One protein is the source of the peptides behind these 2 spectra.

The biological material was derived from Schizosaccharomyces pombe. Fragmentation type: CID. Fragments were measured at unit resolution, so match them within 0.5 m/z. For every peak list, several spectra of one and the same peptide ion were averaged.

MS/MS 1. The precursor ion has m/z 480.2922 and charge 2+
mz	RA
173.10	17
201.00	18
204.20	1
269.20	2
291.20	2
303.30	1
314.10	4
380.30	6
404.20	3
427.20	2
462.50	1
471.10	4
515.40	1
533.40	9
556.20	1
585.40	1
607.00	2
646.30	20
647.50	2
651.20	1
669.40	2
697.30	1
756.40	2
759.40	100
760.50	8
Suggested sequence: TVIIEISGK, probability 0.99
Fragment ions: 173.10 [a2] | 201.00 [b2] | 291.20 [y3] | 314.10 [b3] | 380.30 [y7^2+] | 404.20 [y4] | 427.20 [b4] | 471.10 [precursor-H2O^2+] | 533.40 [y5] | 646.30 [y6] | 669.40 [b6] | 756.40 [b7] | 759.40 [y7] | 760.50 [y7 isotope]

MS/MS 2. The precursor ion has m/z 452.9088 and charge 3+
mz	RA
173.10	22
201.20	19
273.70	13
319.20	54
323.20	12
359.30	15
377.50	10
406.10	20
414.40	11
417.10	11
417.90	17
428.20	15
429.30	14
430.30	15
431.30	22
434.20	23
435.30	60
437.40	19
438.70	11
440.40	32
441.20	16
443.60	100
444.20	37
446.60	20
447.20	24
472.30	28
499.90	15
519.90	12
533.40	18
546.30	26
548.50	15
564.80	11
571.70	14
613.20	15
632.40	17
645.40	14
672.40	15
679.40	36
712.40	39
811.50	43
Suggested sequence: TPGDEIVVVQGSR, probability 0.99
Fragment ions: 273.70 [y5^2+] | 319.20 [y3] | 323.20 [y6^2+] | 447.20 [y4] | 519.90 [b10^2+] | 546.30 [y5] | 548.50 [b11^2+] | 613.20 [b6] | 645.40 [y6] | 712.40 [b7] | 811.50 [b8]

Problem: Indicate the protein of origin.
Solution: Vigilin 1 (vgl1, O59810).

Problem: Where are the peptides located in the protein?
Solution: TVIIEISGK (545-553), TPGDEIVVVQGSR (1258-1270).

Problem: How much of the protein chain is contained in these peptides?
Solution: The coverage comes to 22 of 1291 residues, or 2%.